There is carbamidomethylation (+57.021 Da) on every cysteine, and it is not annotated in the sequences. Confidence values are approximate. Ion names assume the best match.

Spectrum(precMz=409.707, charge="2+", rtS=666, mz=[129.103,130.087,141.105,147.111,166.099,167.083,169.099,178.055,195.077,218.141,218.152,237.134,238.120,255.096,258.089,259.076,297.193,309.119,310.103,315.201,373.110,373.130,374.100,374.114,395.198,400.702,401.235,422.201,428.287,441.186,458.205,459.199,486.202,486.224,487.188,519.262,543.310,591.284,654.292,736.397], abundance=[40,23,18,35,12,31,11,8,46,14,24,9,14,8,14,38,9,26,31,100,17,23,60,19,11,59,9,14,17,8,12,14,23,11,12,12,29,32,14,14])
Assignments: 129.103: y1-H2O, 130.087: y1-NH3, 147.111: y1, 218.152: y2, 258.089: b2-H2O, 259.076: b2-NH3, 297.193: y3-H2O, 315.201: y3, 373.110: b3-H2O, 374.100: b3-NH3, 400.702: p-H2O(2+), 428.287: y4, 486.202: b4-H2O, 487.188: b4-NH3, 543.310: y5, 654.292: b6-H2O
Possible peptides:
* QM[Oxidation]DLPAK [99%]
Mods: oxidation on M2 | Formula: C34H59N9O12S | Theoretical neutral mass: 817.4004 Da | Intensity explained: 56% | Cleavages seen: 5 of 6 | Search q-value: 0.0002 | Precursor neutral mass: 817.399 Da | Order not fixed by the main ion series: Q1-M2

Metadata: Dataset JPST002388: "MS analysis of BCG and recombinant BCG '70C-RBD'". Sample details: organism: Mycobacterium bovis BCG; medium: Sauton medium; extract: SDS-PAGE gel band, in-gel trypsin digest. Digest: trypsin. Spectra from TripleTOF 5600.